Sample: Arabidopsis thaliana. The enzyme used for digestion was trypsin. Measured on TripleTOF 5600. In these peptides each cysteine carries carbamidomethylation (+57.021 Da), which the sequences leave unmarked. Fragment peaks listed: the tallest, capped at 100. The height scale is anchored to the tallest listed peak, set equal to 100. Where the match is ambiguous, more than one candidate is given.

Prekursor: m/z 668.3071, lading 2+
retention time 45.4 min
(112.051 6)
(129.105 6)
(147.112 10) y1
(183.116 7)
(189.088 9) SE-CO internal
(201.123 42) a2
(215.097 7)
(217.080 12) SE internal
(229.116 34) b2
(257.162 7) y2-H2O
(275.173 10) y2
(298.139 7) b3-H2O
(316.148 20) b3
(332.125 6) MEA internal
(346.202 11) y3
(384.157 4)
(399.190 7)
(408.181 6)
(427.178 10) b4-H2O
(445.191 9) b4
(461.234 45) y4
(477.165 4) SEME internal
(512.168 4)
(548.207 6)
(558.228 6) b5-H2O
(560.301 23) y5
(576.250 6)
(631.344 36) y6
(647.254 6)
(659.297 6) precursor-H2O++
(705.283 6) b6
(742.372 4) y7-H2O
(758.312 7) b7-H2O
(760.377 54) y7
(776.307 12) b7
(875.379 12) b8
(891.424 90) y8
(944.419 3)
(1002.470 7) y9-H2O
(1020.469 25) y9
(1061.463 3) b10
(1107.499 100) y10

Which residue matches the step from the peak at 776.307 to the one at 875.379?
The gap equals 99.072 and corresponds to valine (V), which has a residue mass of 99.068.

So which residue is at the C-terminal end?
Lysine, i.e. K.

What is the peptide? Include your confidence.
DLSEMEAVDAQK [99%]